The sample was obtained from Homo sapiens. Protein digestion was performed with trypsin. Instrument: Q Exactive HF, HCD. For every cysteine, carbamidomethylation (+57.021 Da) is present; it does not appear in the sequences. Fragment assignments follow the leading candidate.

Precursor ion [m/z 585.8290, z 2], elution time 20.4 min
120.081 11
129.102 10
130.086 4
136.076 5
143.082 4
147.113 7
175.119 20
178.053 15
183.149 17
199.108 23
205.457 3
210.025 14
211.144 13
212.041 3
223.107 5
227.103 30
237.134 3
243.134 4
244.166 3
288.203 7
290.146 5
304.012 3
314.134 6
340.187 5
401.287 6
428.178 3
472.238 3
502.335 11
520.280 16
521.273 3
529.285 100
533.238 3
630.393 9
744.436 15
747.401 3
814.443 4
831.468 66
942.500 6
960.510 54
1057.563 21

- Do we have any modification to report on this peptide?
  No modification to report.

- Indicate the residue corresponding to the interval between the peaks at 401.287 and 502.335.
  Taking the difference yields 101.048, in agreement with threonine (T), residue mass 101.048.

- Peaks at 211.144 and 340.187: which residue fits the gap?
  The interval measures 129.043 and matches glutamate (E), residue mass 129.043.

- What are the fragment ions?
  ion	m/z
y1	175.119
y2	288.203
y3	401.287
y4	502.335
y5	630.393
y6	744.436
y7	831.468
y8	960.510
y9	1057.563
y9(2+)	529.285
b2	211.144
b3	340.187
y7-17	814.443
y8-18	942.500
y9-18(2+)	520.280
a2	183.149
int. PE-28	199.108
int. PE	227.103
int. PES	314.134
int. PESN	428.178

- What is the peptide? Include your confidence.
  LPESNQTLLR
Confidence: 99%
Could also be: nothing close

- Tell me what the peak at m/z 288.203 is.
  The peak at m/z 288.203 is assigned to y2, which represents the last 2 residues (LR), charge 1+.

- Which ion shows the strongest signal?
  Ion: y9(2+). m/z: 529.285. Corresponds to the last 9 residues (PESNQTLLR), charge 2+.

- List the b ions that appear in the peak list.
  b2 and b3.